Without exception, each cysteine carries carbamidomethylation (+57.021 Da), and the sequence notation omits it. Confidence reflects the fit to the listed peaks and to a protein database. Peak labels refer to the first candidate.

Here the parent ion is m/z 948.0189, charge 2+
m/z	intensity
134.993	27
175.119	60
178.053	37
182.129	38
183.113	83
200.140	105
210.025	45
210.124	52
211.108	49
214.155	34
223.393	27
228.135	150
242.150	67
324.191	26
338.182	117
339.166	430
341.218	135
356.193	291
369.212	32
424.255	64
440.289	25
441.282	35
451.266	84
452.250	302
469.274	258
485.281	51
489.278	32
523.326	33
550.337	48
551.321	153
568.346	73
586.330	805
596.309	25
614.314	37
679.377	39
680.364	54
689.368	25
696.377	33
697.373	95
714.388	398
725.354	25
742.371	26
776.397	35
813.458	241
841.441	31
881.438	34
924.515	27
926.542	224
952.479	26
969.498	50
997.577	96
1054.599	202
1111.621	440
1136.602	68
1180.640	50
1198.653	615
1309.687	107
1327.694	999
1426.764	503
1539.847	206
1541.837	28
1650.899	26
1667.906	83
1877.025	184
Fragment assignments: nothing assigned
Assignment: no confident match
Measured neutral mass: 1894.023 Da

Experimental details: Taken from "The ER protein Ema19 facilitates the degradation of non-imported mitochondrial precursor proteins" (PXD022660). Organisms in this study: Chlamydomonas reinhardtii and Saccharomyces cerevisiae. The sample: material: cell lysate; medium: full medium with 2% glucose; extract: GFP-Trap co-immunoprecipitation, on-bead tryptic digest. The sample was digested using trypsin. Acquisition was done on Q Exactive HF. The software merged each recognised isotope cluster into one peak at charge 1.